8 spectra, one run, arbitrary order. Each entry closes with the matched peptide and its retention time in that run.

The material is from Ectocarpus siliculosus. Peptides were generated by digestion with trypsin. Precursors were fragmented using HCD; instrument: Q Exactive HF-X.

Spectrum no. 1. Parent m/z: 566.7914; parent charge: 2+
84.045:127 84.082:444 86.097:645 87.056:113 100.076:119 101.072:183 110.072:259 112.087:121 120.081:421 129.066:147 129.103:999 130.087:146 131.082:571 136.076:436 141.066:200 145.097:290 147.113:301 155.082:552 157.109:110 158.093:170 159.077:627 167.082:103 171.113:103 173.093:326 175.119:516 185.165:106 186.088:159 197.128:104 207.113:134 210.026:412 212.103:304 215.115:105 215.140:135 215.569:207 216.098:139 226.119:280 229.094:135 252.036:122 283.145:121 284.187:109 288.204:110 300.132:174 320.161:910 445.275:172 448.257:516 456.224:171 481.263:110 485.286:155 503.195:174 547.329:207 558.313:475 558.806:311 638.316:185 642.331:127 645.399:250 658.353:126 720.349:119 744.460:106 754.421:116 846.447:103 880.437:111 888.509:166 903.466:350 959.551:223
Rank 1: ASAGGNQVKPGF (0.99)
Peak assignments: imm. Q-NH3 (84.045), imm. K-NH3 (84.082), imm. N (87.056), imm. Q (101.072), imm. F (120.081), a2 (131.082), b2-H2O (141.066), b2 (159.077), int. AGG (186.088), b3-H2O (212.103), int. SAG (216.098), int. GGN (229.094), int. GNQ (300.132), y3 (320.161), y4 (448.257), y5 (547.329), y6-NH3 (658.353), y8 (846.447), y9 (903.466)
Retention time: 32.0 min

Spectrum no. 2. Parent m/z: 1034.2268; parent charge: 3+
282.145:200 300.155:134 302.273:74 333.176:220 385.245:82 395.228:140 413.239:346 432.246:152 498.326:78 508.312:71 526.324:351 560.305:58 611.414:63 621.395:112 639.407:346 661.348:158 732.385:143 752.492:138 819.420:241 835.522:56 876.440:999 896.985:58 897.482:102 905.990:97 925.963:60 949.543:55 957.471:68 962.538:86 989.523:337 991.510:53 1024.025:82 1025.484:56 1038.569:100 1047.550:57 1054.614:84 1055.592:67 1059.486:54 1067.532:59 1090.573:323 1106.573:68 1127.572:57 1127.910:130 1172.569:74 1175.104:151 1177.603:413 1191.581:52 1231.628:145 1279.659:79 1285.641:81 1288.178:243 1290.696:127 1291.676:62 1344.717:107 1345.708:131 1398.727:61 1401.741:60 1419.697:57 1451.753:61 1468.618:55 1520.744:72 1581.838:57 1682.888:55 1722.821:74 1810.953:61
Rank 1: PTTLILLTNSPVKSDTELSTLGSATQVGEK (0.98)
Peak assignments: b3-H2O (282.145), b3 (300.155), y3 (333.176), a4 (385.245), b4-H2O (395.228), b4 (413.239), y4 (432.246), a5 (498.326), b5-H2O (508.312), b5 (526.324), y5 (560.305), a6 (611.414), b6-H2O (621.395), b6 (639.407), y6 (661.348), y7 (732.385), b7 (752.492), y8 (819.420), b8-H2O (835.522), y9 (876.440), b17-H2O++ (896.985), b17-NH3++ (897.482), b17++ (905.990), y18++ (925.963), b18++ (962.538), y10 (989.523), y20++ (1024.025), b10 (1054.614), y21++ (1067.532), y11 (1090.573), y23++ (1175.104), y12 (1177.603), y24++ (1231.628), y25-NH3++ (1279.659), y25++ (1288.178), y13 (1290.696), y26++ (1344.717), y17 (1722.821), b17 (1810.953)
Retention time: 77.4 min

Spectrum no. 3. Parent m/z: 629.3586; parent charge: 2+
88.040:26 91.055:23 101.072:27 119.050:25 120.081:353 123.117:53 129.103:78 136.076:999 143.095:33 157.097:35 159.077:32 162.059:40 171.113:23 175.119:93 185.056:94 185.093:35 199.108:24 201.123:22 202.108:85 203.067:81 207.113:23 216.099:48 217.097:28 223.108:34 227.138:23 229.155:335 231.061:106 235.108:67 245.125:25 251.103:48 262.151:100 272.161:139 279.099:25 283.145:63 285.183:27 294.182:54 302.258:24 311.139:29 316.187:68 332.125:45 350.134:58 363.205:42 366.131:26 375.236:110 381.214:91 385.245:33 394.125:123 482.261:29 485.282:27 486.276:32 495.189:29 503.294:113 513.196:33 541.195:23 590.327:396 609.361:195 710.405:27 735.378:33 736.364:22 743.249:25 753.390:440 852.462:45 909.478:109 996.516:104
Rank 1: SALLYTPPVSPL (0.99)
Peak assignments: imm. Y (136.076), b2 (159.077), y2 (229.155), b3 (272.161), int. PPV (294.182), y3 (316.187), int. PPVS (381.214), b4 (385.245), y6 (609.361), y7 (710.405)
Retention time: 90.2 min

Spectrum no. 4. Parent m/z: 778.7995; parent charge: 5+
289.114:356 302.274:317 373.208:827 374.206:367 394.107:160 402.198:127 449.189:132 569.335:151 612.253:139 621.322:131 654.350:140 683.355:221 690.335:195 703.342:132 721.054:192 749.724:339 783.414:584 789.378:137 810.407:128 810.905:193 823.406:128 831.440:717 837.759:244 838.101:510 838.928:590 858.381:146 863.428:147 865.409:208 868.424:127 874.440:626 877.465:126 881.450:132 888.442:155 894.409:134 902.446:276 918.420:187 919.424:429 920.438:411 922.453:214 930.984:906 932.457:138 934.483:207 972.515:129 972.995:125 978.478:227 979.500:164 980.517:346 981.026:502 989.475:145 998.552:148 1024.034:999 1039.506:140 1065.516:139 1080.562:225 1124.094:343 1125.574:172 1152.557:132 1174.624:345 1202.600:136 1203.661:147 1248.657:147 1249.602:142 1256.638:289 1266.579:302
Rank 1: SSNIN(deam)GKLSYSNLYTSISVLAGHYASYGPKFPVPEK (0.90)
Peak assignments: b3 (289.114), y3 (373.208), b4 (402.198), y5 (569.335), b13++ (690.335), y21+++ (749.724), y22+++ (783.414), y14++ (810.407), y14++ isotope (810.905), y23+++ (837.759), y23+++ isotope (838.101), y15++ (838.928), y16++ (874.440), b25+++ (881.450), b9 (902.446), b17++ (922.453), y17++ (930.984), y18++ (980.517), y18++ isotope (981.026), y9 (998.552), y19++ (1024.034), b10 (1065.516), y20++ (1080.562), y21++ (1124.094), b11 (1152.557), y22++ (1174.624), y11 (1248.657), b12 (1266.579)
Retention time: 85.5 min

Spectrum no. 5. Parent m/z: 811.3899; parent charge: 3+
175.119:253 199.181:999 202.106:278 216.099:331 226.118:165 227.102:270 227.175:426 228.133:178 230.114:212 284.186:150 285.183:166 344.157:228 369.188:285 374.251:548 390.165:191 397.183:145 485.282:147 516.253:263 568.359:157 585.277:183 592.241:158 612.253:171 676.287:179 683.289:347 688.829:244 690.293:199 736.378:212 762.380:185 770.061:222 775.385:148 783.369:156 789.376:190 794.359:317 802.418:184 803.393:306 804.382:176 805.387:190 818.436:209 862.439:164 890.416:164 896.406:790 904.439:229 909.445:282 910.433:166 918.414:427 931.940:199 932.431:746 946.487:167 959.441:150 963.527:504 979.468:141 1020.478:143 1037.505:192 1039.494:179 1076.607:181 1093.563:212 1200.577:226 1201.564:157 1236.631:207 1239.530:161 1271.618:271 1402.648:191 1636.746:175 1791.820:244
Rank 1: LINTGAAPEYMAYQFKYDTVH (0.99)
Peak assignments: a2 (199.181), b2 (227.175), int. TGA (230.114), int. NTGA (344.157), int. PEY (390.165), y6 (762.380), y12++ (783.369), precursor-H2O+++ (805.387), y14++ (896.406), y7 (909.445), y15++ (931.940), y8-NH3 (1020.478), y8 (1037.505), y9 (1200.577), y10 (1271.618), y11 (1402.648), y14 (1791.820)
Retention time: 70.4 min

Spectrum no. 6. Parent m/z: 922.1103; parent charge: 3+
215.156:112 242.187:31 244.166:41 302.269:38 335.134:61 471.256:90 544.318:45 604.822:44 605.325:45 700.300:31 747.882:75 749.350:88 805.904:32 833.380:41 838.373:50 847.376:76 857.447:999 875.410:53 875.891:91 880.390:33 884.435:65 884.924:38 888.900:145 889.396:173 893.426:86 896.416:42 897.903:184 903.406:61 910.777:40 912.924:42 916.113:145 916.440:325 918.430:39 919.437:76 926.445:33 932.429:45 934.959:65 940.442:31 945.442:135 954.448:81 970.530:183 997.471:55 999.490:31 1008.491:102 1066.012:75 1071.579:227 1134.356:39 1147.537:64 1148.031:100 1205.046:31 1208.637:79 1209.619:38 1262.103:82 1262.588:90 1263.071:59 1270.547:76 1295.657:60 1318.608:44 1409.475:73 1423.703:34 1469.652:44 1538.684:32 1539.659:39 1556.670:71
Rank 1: KLNDYDFTGTDAGASHTIPSEAGQIR (0.99)
Peak assignments: b2 (242.187), b4 (471.256), y5 (544.318), y11++ (604.822), y11++ isotope (605.325), y15++ (747.882), b6 (749.350), b16-H2O++ (838.373), b16++ (847.376), y8 (857.447), y18++ (884.435), b17-H2O++ (888.900), b17-NH3++ (889.396), b7 (896.416), b17++ (897.903), precursor-H2O+++ (916.113), precursor-NH3+++ (916.440), y19-NH3++ (926.445), y19++ (934.959), b18-H2O++ (945.442), b18++ (954.448), y9 (970.530), b8 (997.471), y20-H2O++ (999.490), y20++ (1008.491), y21++ (1066.012), y10 (1071.579), y22++ (1147.537), y22++ isotope (1148.031), y23++ (1205.046), y11 (1208.637), b11 (1270.547), y12 (1295.657), y25++ (1318.608), b14 (1469.652), b15-H2O (1538.684), b15-NH3 (1539.659), b15 (1556.670)
Retention time: 53.2 min

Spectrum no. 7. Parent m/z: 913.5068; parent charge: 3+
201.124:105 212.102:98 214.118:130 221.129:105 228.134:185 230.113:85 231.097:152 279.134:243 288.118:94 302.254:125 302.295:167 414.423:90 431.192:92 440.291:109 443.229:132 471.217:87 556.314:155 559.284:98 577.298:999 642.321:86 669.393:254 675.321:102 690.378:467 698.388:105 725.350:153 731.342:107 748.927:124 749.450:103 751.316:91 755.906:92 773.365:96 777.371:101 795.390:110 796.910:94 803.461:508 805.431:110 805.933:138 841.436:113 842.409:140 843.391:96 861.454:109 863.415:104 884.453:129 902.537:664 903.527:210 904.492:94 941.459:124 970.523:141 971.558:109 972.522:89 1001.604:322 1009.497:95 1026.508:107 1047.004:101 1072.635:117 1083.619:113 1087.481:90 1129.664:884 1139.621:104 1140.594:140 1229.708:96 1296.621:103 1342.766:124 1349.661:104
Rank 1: DAKQILGN(deam)GQLSGLNVGAVVILPEGFK (0.95)
Peak assignments: int. LS (201.124), int. NV (214.118), int. LN (228.134), int. PEGF (431.192), b4 (443.229), b5 (556.314), y5-H2O (559.284), y5 (577.298), b13++ (642.321), b6 (669.393), y6 (690.378), b15++ (755.906), b16-NH3++ (796.910), y7 (803.461), b16++ (805.431), b16++ isotope (805.933), b8 (841.436), y8 (902.537), y9 (1001.604), b10-NH3 (1009.497), b10 (1026.508), y10 (1072.635), y11 (1129.664), b11 (1139.621), y13 (1342.766)
Retention time: 97.1 min

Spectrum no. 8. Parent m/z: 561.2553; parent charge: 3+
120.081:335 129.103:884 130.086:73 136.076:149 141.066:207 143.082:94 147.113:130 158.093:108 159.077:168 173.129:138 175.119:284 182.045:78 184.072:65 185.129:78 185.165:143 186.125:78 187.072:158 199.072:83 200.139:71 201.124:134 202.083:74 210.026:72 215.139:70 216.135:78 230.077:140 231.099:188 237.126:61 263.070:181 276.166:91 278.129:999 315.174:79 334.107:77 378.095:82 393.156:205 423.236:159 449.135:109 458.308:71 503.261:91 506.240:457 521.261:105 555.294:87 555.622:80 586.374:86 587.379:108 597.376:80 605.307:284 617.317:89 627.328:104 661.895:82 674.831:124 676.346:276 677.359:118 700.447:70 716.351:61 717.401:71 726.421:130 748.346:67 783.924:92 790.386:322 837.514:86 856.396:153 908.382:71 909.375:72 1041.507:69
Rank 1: ADM(ox)DIDSKNAVIDCR (0.99)
Peak assignments: y1-NH3 (158.093), a2 (159.077), y1 (175.119), b2 (187.072), y2 (278.129), b3 (334.107), int. DM(ox)D (378.095), y3 (393.156), b4 (449.135), y9++ (503.261), y4 (506.240), y5 (605.307), y11++ (617.317), y12++ (674.831), y6 (676.346), y13-CH4SO++ (716.351), y13++ (748.346), y7 (790.386)
Retention time: 39.6 min